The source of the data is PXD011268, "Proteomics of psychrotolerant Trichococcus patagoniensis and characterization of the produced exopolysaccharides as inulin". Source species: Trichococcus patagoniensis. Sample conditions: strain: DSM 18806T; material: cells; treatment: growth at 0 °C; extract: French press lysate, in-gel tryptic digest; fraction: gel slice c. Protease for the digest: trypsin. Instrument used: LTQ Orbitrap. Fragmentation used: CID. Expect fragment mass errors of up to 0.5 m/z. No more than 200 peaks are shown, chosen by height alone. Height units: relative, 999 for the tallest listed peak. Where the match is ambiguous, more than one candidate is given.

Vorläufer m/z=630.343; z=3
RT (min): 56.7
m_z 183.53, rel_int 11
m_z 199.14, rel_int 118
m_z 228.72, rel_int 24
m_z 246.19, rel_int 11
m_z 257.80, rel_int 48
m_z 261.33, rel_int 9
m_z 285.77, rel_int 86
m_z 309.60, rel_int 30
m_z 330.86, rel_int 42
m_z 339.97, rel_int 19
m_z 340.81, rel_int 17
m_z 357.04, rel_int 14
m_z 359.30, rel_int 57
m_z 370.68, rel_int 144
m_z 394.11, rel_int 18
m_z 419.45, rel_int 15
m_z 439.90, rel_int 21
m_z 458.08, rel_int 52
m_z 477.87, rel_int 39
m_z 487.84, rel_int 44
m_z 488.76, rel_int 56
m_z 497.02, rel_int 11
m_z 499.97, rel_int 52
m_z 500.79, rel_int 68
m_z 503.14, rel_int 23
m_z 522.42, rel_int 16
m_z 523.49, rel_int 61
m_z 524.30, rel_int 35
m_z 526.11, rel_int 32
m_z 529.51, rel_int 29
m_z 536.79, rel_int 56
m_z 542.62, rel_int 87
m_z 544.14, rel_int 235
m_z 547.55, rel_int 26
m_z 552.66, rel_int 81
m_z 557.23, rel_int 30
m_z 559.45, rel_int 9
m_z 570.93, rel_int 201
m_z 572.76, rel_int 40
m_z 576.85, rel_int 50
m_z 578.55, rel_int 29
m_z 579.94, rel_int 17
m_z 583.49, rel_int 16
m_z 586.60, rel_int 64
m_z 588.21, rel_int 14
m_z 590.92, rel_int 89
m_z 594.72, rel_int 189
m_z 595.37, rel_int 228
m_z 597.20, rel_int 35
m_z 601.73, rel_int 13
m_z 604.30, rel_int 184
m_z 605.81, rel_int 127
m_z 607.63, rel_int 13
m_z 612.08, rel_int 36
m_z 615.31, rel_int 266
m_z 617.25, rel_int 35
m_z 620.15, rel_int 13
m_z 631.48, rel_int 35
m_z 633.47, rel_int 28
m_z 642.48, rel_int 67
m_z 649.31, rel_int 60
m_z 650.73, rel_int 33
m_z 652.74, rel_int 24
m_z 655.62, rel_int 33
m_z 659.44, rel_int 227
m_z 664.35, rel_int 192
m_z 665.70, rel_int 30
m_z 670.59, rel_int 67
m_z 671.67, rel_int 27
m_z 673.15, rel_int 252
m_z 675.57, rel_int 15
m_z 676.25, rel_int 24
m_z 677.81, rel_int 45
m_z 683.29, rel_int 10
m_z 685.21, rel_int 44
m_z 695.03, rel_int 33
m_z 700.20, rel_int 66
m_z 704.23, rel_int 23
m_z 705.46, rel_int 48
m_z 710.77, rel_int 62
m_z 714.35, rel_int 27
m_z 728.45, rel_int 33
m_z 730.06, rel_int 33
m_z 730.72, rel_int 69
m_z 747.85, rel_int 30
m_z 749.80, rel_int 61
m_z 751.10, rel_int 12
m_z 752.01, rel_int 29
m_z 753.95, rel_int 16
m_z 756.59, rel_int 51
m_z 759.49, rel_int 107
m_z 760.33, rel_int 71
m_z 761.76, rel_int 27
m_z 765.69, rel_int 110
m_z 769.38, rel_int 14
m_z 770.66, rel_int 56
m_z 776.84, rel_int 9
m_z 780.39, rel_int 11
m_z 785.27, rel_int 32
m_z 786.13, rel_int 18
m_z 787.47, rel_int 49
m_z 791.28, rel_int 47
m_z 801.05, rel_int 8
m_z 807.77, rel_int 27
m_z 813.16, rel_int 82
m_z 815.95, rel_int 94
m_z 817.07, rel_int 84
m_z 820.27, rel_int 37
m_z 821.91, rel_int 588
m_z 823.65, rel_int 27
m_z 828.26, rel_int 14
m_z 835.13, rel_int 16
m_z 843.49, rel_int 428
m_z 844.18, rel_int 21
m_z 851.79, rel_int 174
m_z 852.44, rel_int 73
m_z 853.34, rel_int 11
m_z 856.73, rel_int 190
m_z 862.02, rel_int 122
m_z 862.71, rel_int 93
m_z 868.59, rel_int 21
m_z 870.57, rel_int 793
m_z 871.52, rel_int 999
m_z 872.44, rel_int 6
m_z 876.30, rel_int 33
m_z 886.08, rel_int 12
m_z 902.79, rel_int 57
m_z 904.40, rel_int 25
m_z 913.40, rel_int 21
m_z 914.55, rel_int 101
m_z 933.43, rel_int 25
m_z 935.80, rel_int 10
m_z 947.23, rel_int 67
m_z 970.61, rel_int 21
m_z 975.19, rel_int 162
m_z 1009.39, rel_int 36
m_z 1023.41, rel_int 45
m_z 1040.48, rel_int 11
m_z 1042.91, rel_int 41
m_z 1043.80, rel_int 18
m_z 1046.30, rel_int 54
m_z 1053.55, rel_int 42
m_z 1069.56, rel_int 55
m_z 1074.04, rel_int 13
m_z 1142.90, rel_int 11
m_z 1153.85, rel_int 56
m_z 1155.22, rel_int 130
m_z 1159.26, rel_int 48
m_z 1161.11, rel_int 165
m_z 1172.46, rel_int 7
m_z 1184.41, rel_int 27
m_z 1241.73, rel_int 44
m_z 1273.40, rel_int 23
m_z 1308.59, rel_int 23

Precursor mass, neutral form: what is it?
Taking the proton mass 1.00728 off the m/z and then multiplying by 3 gives 1888.007 Da.

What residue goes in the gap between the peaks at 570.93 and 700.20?
Observed difference: 129.27. Matching residue: glutamate (E). Residue mass: 129.04.

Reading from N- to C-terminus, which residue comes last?
The residue is lysine (K).

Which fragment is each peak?
y5 at 544.14, y6 +A at 615.31, y8 +DL at 843.49, y9 +A at 914.55, y11^2 +QF at 595.37, y12^2 +E at 659.44, y14^2 +SI at 759.49, y16^2 +AL at 851.79, b3 +GEA at 257.80, b5 +LS at 458.08, b6 +I at 570.93, b7 +E at 700.20, b9 +QF at 975.19, b10 +A at 1046.30, b13^2 +DLA at 673.15, b15^2 +NA at 765.69, b17^2 +LV at 871.52, b13-H2O^2 at 664.35, b16-H2O^2 at 813.16, b17-H2O^2 at 862.71

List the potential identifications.
GEALSIEQFADLANALVK, almost certain

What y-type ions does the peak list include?
y5, y6, y8, y9, y11, y12, y14 and y16.

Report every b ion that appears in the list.
b3, b5, b6, b7, b9, b10, b13, b15 and b17.